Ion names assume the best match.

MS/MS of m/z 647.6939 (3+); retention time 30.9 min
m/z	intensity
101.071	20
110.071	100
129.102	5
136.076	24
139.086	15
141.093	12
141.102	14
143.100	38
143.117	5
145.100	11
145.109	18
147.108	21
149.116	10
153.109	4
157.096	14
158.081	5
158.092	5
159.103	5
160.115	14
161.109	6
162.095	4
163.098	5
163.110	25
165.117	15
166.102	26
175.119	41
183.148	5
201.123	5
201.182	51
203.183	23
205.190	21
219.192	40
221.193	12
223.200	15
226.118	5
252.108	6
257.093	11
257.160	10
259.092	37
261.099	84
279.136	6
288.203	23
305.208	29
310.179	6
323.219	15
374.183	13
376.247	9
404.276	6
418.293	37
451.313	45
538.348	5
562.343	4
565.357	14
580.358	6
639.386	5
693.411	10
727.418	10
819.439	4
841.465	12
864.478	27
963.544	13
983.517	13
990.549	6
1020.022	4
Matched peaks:
| m/z | ion |
|---|---|
| 451.313 | y1+ |
| 580.358 | y2+ |
| 727.418 | y3+ |
| 841.465 | y4+ |
| 418.293 | b1+ |
| 565.357 | b2+ |
| 693.411 | b3+ |
| 864.478 | b5+ |
| 963.544 | b6+ |
| 562.343 | y2-H2O+ |
| 101.071 | imm. Q |
| 110.071 | imm. H |
| 305.208 | tag ion |
Top candidate: [iTRAQ8plex]-IFQGNVHNFEK[iTRAQ8plex] - 0.99
Mass error: -6.7 ppm; Matched intensity: 30%; Cleavages seen: 9 of 10; Order not fixed by the main ion series: G4-N5

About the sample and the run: Proteolysis: trypsin. Spectra were acquired on Q Exactive.